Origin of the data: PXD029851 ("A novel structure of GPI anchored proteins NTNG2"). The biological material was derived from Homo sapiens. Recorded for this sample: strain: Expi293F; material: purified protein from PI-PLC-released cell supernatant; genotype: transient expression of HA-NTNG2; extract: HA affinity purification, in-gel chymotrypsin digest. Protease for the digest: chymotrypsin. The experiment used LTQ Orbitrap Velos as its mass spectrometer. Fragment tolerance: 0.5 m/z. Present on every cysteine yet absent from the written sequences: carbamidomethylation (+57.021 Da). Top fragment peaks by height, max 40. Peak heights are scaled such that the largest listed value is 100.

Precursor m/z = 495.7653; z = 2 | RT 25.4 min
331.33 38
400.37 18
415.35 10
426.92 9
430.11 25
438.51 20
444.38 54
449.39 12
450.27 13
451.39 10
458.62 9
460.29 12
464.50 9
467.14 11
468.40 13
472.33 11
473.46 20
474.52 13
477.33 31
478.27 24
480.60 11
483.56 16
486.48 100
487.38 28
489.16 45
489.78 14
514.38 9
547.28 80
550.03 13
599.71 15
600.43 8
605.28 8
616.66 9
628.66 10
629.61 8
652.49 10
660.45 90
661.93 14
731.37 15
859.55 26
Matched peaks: {"331.33": "y3", "444.38": "y4", "547.28": "b5", "660.45": "b6", "731.37": "b7", "859.55": "b8", "400.37": "b4-18", "486.48": "precursor-18^2"}
Candidate sequences: {"AFQAEIAQL": "98%"}
Modified residues: none | Molecular formula: C45H71N11O14 | Mass error: -2.2 ppm | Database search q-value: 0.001 | Neutral mass: 989.516 Da